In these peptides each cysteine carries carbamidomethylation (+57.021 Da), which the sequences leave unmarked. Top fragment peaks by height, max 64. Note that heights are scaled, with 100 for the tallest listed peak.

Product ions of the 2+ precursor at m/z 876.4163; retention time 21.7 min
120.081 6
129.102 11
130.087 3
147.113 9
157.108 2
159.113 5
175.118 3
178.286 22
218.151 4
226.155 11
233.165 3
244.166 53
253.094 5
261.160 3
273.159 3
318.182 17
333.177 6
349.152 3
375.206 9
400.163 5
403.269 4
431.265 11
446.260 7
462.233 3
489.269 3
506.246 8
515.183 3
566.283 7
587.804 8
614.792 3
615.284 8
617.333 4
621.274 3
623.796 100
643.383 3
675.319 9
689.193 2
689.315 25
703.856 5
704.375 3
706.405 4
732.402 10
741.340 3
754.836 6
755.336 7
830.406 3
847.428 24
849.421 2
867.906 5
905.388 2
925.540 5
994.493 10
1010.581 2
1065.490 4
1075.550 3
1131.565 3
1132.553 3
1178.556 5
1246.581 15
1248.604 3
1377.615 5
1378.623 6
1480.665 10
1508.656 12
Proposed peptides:
- RVFITDDFHDMMPK 0.99
Chemical formula: C78H118N20O22S2; Mass error: +0.5 ppm; Share of listed intensity explained: 70%; Taxon: Mus musculus
Fragment matches: {"y1": 147.113, "y2": 244.166, "y3": 375.206, "y4": 506.246, "y5": 621.274, "b6": 732.402, "b7": 847.428, "b8": 994.493, "b9": 1131.565, "b9(2+)": 566.283, "b10": 1246.581, "b10(2+)": 623.796, "b11": 1377.615, "b11(2+)": 689.315, "b12": 1508.656, "b12(2+)": 754.836, "y1-H2O": 129.102, "y1-NH3": 130.087, "y2-H2O": 226.155, "b7-NH3": 830.406, "b10-H2O(2+)": 614.792, "b10-NH3(2+)": 615.284, "a12": 1480.665, "prec-NH3(2+)": 867.906, "int(FI-CO)": 233.165, "int(HD)": 253.094, "int(FI)": 261.160, "int(DFH)": 400.163, "imm. F": 120.081, "b12(2+) iso1": 755.336, "b11 iso1": 1378.623}

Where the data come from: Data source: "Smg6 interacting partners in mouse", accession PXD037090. Species of origin: Mus musculus. Sample conditions: material: chromatoid body from testis; genotype: Smg6 germ-cell conditional knockout (Ngn3-Cre); extract: DDX4 immunoprecipitation (chromatoid body isolation). Enzymatic digestion was performed using trypsin. Instrument: LTQ Orbitrap Elite; fragmentation: HCD.